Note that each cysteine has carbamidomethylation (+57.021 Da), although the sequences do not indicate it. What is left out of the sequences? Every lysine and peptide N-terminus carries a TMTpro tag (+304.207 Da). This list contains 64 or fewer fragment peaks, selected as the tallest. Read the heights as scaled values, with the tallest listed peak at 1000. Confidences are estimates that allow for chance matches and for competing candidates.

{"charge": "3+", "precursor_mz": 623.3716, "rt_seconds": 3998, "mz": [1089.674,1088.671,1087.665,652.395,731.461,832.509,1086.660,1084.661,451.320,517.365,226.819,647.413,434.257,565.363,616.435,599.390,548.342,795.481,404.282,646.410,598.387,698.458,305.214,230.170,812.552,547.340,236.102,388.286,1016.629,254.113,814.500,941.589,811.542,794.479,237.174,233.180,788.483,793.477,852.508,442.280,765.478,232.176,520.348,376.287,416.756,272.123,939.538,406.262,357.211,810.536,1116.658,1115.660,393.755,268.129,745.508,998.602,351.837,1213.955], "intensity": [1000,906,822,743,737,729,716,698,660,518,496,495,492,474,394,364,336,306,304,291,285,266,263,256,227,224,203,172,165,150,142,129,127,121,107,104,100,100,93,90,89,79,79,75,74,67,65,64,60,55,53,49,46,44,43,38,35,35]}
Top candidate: VLVDTPSSLSNK
Certainty: 0.99
Chemical formula: C70[13C]14H144N16[15N]4O26; Share of listed intensity explained: 35%; Protein: Chaperone protein DnaJ (dnaJ, Q6MGQ2); Protein positions: 291-302; Taxon: Bdellovibrio bacteriovorus; Measured neutral mass: 1867.093 Da
Assignments: y1 (451.32), y2 (565.36), y3 (652.40), y4 (765.48), y5 (852.51), y6 (939.54), b1 (404.28), b2 (517.37), b3 (616.44), b4 (731.46), b5 (832.51), b5-H2O (814.50), a1 (376.29), int PSS-H2O (254.11), int PSS (272.12), whole tag (305.21)

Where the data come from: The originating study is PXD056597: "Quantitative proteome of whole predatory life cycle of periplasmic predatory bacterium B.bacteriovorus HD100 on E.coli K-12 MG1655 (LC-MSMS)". The sample was obtained from Bdellovibrio bacteriovorus HD100. The protein sample was treated with trypsin for digestion. Instrument | Orbitrap Fusion Lumos.